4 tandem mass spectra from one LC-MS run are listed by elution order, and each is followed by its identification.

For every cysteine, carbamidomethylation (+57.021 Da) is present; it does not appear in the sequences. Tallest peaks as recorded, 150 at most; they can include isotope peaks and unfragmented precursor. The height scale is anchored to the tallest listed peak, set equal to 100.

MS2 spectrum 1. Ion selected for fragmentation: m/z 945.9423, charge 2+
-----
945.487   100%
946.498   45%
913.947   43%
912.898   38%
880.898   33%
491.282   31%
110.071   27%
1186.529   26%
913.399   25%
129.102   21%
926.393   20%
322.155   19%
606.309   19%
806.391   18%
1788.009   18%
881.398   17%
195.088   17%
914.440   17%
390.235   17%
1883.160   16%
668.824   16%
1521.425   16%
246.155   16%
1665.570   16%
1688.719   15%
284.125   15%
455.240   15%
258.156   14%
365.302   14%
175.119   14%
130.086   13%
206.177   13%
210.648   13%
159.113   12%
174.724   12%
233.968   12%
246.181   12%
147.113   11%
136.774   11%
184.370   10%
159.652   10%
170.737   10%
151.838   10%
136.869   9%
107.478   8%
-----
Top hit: VSDAETGHEM(+15.99)LVDTGSVK
Est. probability: 90%
Fragment matches: immonium H = 110.07; y1-H2O = 129.10; y1-NH3 = 130.09; y1 = 147.11; a2 = 159.11; y2 = 246.18; b3-H2O = 284.13; y4 = 390.24; y5 = 491.28; y6 = 606.31; prec-CH4SO++ = 913.95; b9 = 926.39

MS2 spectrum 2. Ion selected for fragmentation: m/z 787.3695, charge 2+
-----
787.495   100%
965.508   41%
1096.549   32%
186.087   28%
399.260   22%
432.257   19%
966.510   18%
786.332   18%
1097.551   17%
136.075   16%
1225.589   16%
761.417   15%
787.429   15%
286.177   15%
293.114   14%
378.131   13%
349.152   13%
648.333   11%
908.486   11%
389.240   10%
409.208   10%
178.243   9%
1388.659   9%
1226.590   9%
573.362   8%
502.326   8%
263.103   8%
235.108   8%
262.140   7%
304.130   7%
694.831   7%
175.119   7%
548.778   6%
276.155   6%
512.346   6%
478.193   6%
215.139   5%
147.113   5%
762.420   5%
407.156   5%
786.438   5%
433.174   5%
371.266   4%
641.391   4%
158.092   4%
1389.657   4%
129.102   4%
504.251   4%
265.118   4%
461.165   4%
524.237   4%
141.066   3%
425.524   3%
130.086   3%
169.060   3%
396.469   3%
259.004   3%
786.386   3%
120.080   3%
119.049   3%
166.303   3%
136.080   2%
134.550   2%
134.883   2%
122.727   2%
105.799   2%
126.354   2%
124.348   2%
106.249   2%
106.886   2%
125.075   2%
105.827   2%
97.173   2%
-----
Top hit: ANYEMGFITDKER
Est. probability: 99%
Fragment matches: immonium F = 120.08; immonium Y = 136.08; a2 = 158.09; b2-NH3 = 169.06; y1 = 175.12; b2 = 186.09; internal IT = 215.14; internal YE-CO = 265.12; internal YE = 293.11; b3 = 349.15; internal NYE = 407.16; y3 = 432.26; b4-NH3 = 461.17; b4 = 478.19; y9++ = 548.78; y5 = 648.33; y11++ = 694.83; y6 = 761.42; y6 13C = 762.42; y7 = 908.49; y8 = 965.51; y8 13C = 966.51; y9 = 1096.55; y9 13C = 1097.55; y10 = 1225.59; y10 13C = 1226.59; y11 = 1388.66; y11 13C = 1389.66

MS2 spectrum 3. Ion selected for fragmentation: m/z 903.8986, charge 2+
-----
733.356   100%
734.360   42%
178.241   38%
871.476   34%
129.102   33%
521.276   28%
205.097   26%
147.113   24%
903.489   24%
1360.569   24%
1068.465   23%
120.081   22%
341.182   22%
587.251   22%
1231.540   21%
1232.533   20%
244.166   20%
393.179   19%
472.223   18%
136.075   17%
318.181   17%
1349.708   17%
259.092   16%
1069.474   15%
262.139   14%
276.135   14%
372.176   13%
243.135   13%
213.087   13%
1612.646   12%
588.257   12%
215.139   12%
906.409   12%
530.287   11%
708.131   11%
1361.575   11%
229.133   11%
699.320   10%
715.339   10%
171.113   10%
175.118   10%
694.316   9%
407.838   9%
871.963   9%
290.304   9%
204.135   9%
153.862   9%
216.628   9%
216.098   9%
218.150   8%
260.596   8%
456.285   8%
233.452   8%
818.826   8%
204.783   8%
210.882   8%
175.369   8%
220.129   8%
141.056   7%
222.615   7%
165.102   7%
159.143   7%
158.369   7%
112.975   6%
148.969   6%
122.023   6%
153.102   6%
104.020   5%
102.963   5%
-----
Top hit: FGLEEYYGDPDKMDK
Est. probability: 99%
Fragment matches: immonium F = 120.08; y1-H2O = 129.10; immonium Y = 136.08; y1 = 147.11; b2 = 205.10; y2 = 262.14; b3 = 318.18; internal PDK = 341.18; internal LEE = 372.18; y3 = 393.18; internal PDKM = 472.22; y4 = 521.28; internal PDKMD = 587.25; internal PDKMD 13C = 588.26; y6-H2O = 715.34; y6 = 733.36; y6 13C = 734.36; y9 = 1068.47; y9 13C = 1069.47; y10 = 1231.54; y10 13C = 1232.53; y11 = 1360.57; y11 13C = 1361.58

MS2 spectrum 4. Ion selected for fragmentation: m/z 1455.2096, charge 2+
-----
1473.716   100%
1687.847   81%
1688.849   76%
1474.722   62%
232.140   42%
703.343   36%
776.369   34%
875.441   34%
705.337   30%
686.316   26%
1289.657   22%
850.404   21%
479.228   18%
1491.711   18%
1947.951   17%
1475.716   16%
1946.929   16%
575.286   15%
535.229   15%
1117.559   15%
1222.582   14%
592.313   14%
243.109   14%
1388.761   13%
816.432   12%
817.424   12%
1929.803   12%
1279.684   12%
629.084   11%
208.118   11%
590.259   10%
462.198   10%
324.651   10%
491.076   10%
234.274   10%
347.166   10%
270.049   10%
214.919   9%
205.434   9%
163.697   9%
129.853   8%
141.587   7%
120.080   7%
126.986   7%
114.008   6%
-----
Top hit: IPSYNQLFSGDPVW(+15.99)ATLEVAGLGMDGR
Est. probability: 98%
Fragment matches: immonium F = 120.08; y2 = 232.14; internal NQ = 243.11; y3 = 347.17; internal PSYN = 462.20; y5 = 535.23; b5 = 575.29; internal PSYNQ = 590.26; b6-NH3 = 686.32; b6 = 703.34; y7 = 705.34; y8 = 776.37; b7 = 816.43; y9 = 875.44; y11 = 1117.56; b11 = 1222.58; y13 = 1289.66; y14-H2O = 1473.72; y14-H2O 13C = 1474.72; y14-H2O 13C2 = 1475.72; y14 = 1491.71; y16 = 1687.85; y16 13C = 1688.85; y19 = 1946.93

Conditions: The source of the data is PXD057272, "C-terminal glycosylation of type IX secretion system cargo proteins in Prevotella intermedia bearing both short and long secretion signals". The sample was taken from Prevotella intermedia ATCC 25611 = DSM 20706. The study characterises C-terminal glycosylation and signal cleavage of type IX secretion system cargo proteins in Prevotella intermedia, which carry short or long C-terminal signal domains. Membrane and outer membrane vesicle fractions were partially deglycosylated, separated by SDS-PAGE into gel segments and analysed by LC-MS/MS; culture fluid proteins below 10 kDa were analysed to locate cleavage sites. Sample details: strain: ATCC 25611; medium: brain-heart infusion and tryptic soy broth with hemin, vitamin K and cysteine; time: 24 h growth. Enzymatic digestion was performed using trypsin. The mass spectrometer used for acquisition was Orbitrap Fusion Lumos.